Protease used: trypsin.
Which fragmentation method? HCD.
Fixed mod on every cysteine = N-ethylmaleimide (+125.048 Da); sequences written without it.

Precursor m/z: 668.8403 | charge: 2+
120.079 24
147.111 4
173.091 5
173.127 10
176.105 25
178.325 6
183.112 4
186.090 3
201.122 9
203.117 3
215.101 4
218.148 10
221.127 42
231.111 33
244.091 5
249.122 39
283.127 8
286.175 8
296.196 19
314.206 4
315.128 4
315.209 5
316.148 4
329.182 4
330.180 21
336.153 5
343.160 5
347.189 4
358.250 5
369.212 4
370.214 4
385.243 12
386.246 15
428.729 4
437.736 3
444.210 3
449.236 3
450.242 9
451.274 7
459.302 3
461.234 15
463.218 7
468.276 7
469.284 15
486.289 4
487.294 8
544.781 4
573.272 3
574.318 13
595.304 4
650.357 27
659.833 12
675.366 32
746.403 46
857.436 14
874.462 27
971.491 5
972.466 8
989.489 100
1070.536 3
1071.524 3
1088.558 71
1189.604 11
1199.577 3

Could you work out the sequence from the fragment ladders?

With m/z 668.8403 and charge 2+, the precursor has a neutral mass of 1335.666 Da.

y series from the C-terminal end, starting value H2O + H+ (19.018):
y1 147.111: +128.093 = K
y2 218.148: +71.037 = A
y3 347.189: +129.041 = E
y4 461.234: +114.045 = N
y5 574.318: +113.084 = L/I
y6 675.366: +101.048 = T
y7 746.403: +71.037 = A
y8 874.462: +128.059 = Q
y9 989.489: +115.027 = D
y10 1088.558: +99.069 = V
y11 1189.604: +101.046 = T
Subtract the last y ion from the whole peptide (MH+): 147.07 = F

From a start of one proton (1.007), the b ions read from the N-terminal end:
b2 249.122: +248.115 = a gap that fits F + T (order open)
b4 463.218: +214.096 = a gap that fits D + V (order open)

Sequence matched: FTVDQATLNEAK (theoretical mass 1335.667 Da). The steps do not tell L from I, so the letters chosen there are not shown by the ladders.

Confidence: 99%
Fragment ions:
ion	m/z
y1 +K	147.11
y2 +A	218.15
y3 +E	347.19
y4 +N	461.23
y5 +L	574.32
y6 +T	675.37
y7 +A	746.40
y8 +Q	874.46
y8²⁺	437.74
y9 +D	989.49
y10 +V	1088.56
y10²⁺	544.78
y11 +T	1189.60
y11²⁺	595.30
b2 +FT	249.12
b4 +VD	463.22
y2-NH3	201.12
y3-H2O	329.18
y4-NH3	444.21
y8-NH3	857.44
y8-H2O²⁺	428.73
y10-H2O	1070.54
y10-NH3	1071.52
b2-H2O	231.11
b3-H2O	330.18
a2	221.13
prec-H2O²⁺	659.83
int AT	173.09
int VD	215.10
int DQ	244.09
int ATL	286.18
int DQA	315.13
int TVD	316.15
int VDQ	343.16
immonium F	120.08